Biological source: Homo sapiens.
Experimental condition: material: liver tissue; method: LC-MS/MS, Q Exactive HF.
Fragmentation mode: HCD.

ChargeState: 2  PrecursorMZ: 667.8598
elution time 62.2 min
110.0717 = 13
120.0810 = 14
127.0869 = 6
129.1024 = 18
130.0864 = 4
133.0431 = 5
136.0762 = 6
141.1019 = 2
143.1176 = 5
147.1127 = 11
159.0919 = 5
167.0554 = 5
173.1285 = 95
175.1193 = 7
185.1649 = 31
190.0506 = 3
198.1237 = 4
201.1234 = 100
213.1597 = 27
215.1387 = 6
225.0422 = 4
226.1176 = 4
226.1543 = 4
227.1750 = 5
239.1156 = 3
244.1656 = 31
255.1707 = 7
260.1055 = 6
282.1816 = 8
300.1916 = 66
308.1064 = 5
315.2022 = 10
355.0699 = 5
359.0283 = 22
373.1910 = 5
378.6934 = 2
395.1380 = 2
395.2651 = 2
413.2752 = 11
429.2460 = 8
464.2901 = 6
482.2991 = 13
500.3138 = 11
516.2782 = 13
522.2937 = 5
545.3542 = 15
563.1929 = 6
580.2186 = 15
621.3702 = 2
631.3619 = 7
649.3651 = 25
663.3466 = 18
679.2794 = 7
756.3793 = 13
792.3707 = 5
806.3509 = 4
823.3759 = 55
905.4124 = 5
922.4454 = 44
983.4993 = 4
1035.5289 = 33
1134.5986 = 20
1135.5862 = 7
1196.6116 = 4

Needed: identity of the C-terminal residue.
K, that is, lysine.

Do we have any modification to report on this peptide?
Yes, the peptide has carbamidomethylation on C6.

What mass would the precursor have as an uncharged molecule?
Take the m/z, subtract 1.00728, multiply what remains by 2, and you get 1333.705 Da.

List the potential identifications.
SIVLVC(cam)FSNAPK
Estimated probability: 0.99

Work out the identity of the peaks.
147.1127 = y1; 244.1656 = y2; 315.2022 = y3; 429.2460 = y4; 516.2782 = y5; 663.3466 = y6; 823.3759 = y7; 922.4454 = y8; 1035.5289 = y9; 1134.5986 = y10; 201.1234 = b2; 300.1916 = b3; 413.2752 = b4; 129.1024 = y1-H2O; 130.0864 = y1-NH3; 226.1543 = y2-H2O; 806.3509 = y7-NH3; 905.4124 = y8-NH3; 282.1816 = b3-H2O; 395.2651 = b4-H2O; 173.1285 = a2; 185.1649 = int IV-CO; 213.1597 = int IV; 260.1055 = int VC(cam); 308.1064 = int C(cam)F; 373.1910 = int LVC(cam); 395.1380 = int C(cam)FS; 120.0810 = immonium F; 133.0431 = immonium C(cam)
Looks chimeric with: HTIAVVWGGVNIPHSPYR, charge 3, m/z 668.36; its peaks: 175.1193 = y1; 239.1156 = b2; 621.3702 = b6; 756.3793 = y6; 983.4993 = y8; 1196.6116 = y11